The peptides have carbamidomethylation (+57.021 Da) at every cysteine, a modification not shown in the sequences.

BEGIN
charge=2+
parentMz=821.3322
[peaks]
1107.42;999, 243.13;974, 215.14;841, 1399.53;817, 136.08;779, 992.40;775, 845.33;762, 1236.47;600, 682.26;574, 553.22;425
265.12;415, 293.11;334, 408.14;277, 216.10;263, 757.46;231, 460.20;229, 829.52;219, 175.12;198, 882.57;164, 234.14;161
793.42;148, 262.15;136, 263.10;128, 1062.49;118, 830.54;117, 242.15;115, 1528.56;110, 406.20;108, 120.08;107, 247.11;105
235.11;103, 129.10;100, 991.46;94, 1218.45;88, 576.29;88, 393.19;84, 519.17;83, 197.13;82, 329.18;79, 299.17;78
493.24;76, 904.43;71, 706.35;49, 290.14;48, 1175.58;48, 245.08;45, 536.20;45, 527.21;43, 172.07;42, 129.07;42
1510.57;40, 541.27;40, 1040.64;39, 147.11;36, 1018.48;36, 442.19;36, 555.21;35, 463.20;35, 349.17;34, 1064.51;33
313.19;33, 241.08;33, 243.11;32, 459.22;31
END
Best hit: LEYEDFYECMSR
P(correct): 99%
Other contenders: none close
PTMs: only the fixed ones
Mass error: +0.7 ppm
Intensity explained: 74%
Bond coverage: 10 of 11
Precursor neutral mass: 1640.650 Da
Assigned peaks:
1107.42: y_8
243.13: b_2
215.14: a_2
1399.53: y_10
136.08: immonium Y
992.40: y_7
845.33: y_6
1236.47: y_9
682.26: y_5
553.22: y_4
265.12: int(EY-CO)
293.11: int(EY)
408.14: int(YED)
175.12: y_1
262.15: y_2
263.10: int(DF)
406.20: b_3
120.08: immonium F
235.11: int(DF-CO)
1218.45: y_9-H2O
393.19: y_3
245.08: int(ED)
536.20: y_4-NH3
1510.57: y_11-H2O
555.21: int(YEDF)

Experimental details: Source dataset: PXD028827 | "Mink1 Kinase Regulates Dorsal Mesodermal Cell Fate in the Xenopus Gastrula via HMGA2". Organism of origin: Xenopus tropicalis. Sample conditions: material: whole embryo lysate, soluble fraction; genotype: mink1 crispant; treatment: Cas9 with mink1 sgRNA injection; time: stage 11.5. Acquisition was done on LTQ Orbitrap Elite.